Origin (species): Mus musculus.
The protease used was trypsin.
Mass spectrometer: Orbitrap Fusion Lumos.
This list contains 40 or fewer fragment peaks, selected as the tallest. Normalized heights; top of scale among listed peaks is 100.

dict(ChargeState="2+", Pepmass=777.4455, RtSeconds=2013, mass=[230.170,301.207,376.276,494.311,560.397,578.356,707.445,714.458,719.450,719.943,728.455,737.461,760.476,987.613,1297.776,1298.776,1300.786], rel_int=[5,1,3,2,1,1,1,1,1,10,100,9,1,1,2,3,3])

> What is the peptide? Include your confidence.
1) [TMT6plex]-AVS[Phospho]ARAEAIK[TMT6plex], 0.99

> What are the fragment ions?
230.170 = cleaved tag, 301.207 = b1, 376.276 = y1, 494.311 = y7²⁺, 560.397 = y3, 578.356 = y9-H3PO4²⁺, 728.455 = precursor-H3PO4²⁺, 760.476 = y5, 987.613 = y7

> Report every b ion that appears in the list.
b1.

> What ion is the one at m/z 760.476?
You are looking at y5 at m/z 760.476, which corresponds to the last 5 residues (AEAIK), charge 1+.

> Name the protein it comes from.
Large ribosomal subunit protein eL29 (Rpl29, P47915), residues 64 to 73.

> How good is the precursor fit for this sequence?
The calculated value is m/z 777.4445, and the resulting error is +1.3 ppm.